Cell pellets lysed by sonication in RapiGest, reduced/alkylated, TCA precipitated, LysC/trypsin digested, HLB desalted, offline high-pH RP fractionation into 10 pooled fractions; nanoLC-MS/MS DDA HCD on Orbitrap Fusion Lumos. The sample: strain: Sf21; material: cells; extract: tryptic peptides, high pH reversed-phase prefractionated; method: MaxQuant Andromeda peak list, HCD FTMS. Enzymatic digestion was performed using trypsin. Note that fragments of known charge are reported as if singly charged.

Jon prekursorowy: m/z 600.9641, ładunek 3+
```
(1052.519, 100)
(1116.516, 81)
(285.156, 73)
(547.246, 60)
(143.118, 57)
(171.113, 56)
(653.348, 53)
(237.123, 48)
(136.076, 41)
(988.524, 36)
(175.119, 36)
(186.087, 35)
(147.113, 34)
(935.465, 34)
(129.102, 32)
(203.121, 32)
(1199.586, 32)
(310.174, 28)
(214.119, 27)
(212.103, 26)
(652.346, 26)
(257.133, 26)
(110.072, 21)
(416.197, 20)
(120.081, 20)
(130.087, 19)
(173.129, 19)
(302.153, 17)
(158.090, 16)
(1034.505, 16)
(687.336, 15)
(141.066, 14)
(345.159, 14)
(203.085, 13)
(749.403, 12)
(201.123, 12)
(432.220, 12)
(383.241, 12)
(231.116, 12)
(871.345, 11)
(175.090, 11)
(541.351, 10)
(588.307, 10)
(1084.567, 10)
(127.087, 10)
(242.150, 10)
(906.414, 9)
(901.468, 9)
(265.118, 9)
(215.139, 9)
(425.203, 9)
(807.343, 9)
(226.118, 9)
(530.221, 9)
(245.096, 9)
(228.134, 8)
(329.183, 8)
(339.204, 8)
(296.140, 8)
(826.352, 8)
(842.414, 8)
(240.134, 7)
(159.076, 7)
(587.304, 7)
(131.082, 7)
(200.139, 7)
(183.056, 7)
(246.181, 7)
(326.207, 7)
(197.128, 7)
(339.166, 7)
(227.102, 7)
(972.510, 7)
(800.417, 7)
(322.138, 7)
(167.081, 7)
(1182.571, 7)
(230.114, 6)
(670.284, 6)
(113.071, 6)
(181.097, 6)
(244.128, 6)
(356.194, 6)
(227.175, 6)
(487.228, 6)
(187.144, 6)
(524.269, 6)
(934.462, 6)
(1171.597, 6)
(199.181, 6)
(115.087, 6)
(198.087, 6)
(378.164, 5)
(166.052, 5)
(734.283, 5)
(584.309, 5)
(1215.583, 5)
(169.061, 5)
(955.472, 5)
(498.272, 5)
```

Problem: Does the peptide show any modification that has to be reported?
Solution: Yes. To report: oxidation on M9 and oxidation on M11.

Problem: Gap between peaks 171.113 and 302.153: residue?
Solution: The match is methionine (M): gap 131.040, residue mass 131.040.

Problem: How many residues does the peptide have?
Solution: 16 amino acid residues.

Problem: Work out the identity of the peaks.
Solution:
147.113  y1 +K
246.181  y2 +V
383.241  y3 +H
498.272  y4 +D
1116.516  y9
1215.583  y10 +V
171.113  b2 +VA
302.153  b3 +M
129.102  y1-H2O
130.087  y1-NH3
955.472  y8-CH4SO
1052.519  y9-CH4SO
143.118  a2
110.072  imm(H)

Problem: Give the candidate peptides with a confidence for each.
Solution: VAMVNAVPM[Oxidation]NM[Oxidation]LDHVK (0.99)

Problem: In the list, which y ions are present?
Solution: y1, y2, y3, y4, y9 and y10.

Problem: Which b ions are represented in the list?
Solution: b2 and b3.